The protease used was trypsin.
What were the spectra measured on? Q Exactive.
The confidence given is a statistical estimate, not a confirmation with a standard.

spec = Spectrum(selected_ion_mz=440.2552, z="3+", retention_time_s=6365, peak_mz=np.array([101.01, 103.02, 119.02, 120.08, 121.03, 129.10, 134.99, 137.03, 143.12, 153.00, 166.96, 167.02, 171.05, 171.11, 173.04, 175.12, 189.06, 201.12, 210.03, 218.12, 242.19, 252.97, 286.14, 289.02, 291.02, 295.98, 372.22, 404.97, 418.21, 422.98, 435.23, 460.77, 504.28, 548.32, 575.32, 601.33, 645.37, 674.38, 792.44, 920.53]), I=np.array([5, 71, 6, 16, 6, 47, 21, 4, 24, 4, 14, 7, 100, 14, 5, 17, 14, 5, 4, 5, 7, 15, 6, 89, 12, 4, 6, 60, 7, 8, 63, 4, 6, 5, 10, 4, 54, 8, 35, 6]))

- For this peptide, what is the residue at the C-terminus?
  Arginine [R].

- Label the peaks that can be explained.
  y1 +R 175.12
y3 +PY 435.23
y3^2 218.12
y4 +L 548.32
y5 +P 645.37
y6 +F 792.44
y7 +K 920.53
y7^2 460.77
b2 +VA 171.11
b3 +D 286.14
b6 +IKF 674.38
y3-NH3 418.21
y10-H2O^2 601.33
a2 143.12
DIKF internal 504.28
imm(F) 120.08

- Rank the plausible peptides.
  VADIKFPLPYR
Conf.: 0.99

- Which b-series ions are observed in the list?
  b2, b3 and b6.